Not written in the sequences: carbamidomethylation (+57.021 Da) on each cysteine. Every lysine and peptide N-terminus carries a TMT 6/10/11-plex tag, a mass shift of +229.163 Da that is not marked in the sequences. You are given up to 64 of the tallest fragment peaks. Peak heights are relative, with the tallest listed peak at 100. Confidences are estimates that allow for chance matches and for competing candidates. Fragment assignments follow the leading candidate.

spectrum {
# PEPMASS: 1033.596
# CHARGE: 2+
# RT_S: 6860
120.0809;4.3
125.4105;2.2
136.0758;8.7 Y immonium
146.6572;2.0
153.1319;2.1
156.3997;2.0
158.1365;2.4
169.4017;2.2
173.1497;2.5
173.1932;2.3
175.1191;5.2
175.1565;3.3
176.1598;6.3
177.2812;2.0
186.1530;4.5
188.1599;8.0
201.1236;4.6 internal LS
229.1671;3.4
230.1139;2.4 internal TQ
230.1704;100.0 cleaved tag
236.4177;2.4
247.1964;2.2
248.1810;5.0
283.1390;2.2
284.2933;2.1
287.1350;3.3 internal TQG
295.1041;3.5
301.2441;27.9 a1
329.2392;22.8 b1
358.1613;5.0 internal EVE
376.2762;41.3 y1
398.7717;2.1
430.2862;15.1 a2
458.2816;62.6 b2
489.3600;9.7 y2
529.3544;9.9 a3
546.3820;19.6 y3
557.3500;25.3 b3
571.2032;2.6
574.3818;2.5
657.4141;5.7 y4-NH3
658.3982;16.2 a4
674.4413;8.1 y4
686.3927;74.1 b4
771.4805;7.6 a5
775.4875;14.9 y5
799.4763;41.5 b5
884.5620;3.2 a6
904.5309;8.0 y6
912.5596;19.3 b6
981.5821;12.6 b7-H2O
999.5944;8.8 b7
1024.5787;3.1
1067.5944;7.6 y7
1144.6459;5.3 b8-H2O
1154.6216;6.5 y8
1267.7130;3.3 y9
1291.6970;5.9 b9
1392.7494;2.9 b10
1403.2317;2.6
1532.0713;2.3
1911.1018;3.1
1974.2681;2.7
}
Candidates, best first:
- VEVELLSYETQGLK (prob. 99%)
Modifications: only the fixed ones
Monoisotopic mass: 2065.1713 Da
Bond coverage: 13 of 13
Protein match: Dystonin (Dst, Q91ZU6)
Position in protein: 5560-5573
Organism: Mus musculus
Observed mass: 2065.177 Da
Residues the ladder does not order: none

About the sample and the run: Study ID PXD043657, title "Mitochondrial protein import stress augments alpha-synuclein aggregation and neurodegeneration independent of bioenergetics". Species of origin: Mus musculus. Experimental condition: material: spinal cord, Triton X-100 insoluble fraction; extract: 0.5% Triton X-100 insoluble fraction. Digestion protease: trypsin. These spectra were measured on Orbitrap Fusion Lumos.